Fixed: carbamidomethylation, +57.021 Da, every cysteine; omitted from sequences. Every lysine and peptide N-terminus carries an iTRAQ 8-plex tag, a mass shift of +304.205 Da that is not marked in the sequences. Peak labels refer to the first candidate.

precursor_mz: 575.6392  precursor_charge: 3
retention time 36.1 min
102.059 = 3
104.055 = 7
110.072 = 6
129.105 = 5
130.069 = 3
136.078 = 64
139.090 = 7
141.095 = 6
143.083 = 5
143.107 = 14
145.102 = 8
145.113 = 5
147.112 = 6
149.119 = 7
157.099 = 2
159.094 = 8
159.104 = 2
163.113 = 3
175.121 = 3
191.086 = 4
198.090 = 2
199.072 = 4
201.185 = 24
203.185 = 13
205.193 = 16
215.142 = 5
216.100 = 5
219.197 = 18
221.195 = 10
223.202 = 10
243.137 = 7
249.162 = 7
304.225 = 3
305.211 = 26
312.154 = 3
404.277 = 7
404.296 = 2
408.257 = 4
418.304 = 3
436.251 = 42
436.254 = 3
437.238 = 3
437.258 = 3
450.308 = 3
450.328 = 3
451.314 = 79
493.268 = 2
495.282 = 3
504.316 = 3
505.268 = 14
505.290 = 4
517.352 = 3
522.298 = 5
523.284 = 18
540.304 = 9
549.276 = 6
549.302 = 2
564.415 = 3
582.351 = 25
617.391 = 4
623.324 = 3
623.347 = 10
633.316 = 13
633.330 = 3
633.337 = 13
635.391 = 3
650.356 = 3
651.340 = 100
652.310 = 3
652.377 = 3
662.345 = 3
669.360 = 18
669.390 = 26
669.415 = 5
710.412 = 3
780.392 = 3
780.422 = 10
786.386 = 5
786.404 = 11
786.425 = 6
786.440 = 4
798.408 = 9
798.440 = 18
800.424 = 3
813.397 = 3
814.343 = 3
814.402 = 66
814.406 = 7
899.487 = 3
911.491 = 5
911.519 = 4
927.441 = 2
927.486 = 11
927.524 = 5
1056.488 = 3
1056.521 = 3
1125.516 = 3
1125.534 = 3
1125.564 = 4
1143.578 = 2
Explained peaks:
- y1 +K, 451.314
- y2 +M, 582.351
- y3 +S, 669.390
- y4 +E, 798.440
- y5 +L, 911.519
- b1 +M, 436.254
- b2 +S, 523.284
- b3 +Q, 651.340
- b4 +Y, 814.406
- b5 +L, 927.486
- b6 +E, 1056.521
- b7 +S, 1143.578
- y3-NH3, 652.377
- y4-H2O, 780.422
- b2-H2O, 505.268
- b3-H2O, 633.337
- b7-H2O, 1125.564
- a1, 408.257
- a2, 495.282
- a3, 623.347
- immonium M, 104.055
- immonium Y, 136.078
- intact tag, 305.211
Rank 1: MSQYLESMK
P(correct): 99%
Mods: only the fixed ones; Molecular formula: C61[13C]14H125N17[15N]2O22S2; Monoisotopic mass: 1723.9098 Da; Precursor mass error: -8.1 ppm; Bonds covered: 8 of 8

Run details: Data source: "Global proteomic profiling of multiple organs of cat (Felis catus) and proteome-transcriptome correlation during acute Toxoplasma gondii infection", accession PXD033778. The sample under study is from Felis catus. Recorded for this sample: time: 7 days post-infection. Proteolysis was carried out with trypsin. Note that the instrument was TripleTOF 5600.